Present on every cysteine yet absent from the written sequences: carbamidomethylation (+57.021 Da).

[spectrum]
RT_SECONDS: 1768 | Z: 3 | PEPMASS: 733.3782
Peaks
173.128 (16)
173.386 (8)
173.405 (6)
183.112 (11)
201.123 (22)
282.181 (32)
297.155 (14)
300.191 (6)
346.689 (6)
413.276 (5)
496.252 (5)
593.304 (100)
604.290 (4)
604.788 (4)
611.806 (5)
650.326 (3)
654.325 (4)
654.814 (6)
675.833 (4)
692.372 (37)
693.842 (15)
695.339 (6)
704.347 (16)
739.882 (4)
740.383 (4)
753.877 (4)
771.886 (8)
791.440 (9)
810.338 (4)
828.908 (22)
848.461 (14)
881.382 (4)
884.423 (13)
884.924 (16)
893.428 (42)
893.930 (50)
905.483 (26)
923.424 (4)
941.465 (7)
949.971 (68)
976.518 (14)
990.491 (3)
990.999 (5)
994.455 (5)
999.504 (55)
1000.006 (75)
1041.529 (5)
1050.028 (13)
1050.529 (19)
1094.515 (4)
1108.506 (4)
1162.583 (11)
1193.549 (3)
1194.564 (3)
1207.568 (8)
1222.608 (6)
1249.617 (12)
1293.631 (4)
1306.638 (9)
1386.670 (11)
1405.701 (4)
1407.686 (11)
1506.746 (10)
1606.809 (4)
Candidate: VTVLENGVHSGEAGGVVPSSFR (0.99)
PTMs: none; Molecular formula: C95H152N28O32; Mass error: +0.0 ppm; Intensity explained: 89%; Backbone bonds with an ion: 16 of 21; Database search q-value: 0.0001; From protein: Peptidase M20 dimerisation domain-containing protein (FEAC_27960, A0A0D8FQP2); Precursor neutral mass: 2197.113 Da
Fragment annotation:
173.128 → a2
183.112 → b2-H2O
201.123 → b2
282.181 → b3-H2O
297.155 → y5++
300.191 → b3
346.689 → y6++
413.276 → b4
496.252 → y4
593.304 → y5
611.806 → b12++
675.833 → b14++
692.372 → y6
693.842 → y14++
695.339 → b15-H2O++
704.347 → b15++
753.877 → b16++
771.886 → y16++
791.440 → y7
828.908 → y17++
848.461 → y8
884.423 → y18-H2O++
884.924 → y18-H2O++ M+1
893.428 → y18++
893.930 → y18++ M+1
905.483 → y9
941.465 → y19-NH3++
949.971 → y19++
976.518 → y10
990.491 → y20-H2O++
990.999 → y20-NH3++
999.504 → y20++
1000.006 → y20++ M+1
1050.028 → y21++
1050.529 → y21++ M+1
1162.583 → y12
1222.608 → b12
1249.617 → y13
1293.631 → b13
1386.670 → y14
1407.686 → b15
1506.746 → b16

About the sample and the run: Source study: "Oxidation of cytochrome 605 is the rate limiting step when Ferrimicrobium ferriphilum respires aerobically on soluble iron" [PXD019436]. The sample was sourced from Ferrimicrobium acidiphilum DSM 19497. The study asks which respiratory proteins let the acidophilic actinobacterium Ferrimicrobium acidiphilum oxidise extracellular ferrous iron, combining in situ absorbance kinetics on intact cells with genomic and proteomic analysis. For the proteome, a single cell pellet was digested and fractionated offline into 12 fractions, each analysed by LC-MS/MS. Digestion of the proteins employed trypsin. Tandem mass spectra were obtained on Orbitrap Fusion by means of HCD fragmentation.